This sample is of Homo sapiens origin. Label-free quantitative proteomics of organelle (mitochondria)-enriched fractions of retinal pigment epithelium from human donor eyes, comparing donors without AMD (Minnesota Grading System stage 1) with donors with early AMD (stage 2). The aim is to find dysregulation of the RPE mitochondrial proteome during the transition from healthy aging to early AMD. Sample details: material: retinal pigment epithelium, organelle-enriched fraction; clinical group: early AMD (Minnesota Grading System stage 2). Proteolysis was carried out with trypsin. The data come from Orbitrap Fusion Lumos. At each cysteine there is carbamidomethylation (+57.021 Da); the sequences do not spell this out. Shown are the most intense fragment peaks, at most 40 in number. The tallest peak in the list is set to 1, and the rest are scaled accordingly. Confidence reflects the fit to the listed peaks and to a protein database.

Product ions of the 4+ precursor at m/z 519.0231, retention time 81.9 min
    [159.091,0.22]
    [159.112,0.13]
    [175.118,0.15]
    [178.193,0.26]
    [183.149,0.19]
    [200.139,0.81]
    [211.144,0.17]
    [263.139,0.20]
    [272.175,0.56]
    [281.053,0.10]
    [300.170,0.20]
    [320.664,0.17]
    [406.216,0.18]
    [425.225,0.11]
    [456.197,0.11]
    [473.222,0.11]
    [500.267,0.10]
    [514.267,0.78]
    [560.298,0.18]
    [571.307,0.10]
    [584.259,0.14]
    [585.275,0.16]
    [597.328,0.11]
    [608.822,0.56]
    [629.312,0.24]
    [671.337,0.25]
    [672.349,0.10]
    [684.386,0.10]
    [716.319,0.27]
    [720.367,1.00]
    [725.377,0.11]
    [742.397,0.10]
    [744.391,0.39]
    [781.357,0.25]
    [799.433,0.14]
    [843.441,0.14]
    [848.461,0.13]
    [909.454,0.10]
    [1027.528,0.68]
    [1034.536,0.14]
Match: AVYHNMPLIWKPGYLDR
ID confidence: high, 90%
PTMs: none; Calculated mass: 2072.0666 Da; Mass error: -1.6 ppm; Explained intensity: 21%; Observed mass: 2072.063 Da; Order taken from the database: A1-N5, P7-I9, P12-D16
Fragment matches: y1 at 175.118, y6 at 720.367, y7 at 848.461, y8 at 1034.536, b5 at 585.275, b6 at 716.319, Imm-W at 159.091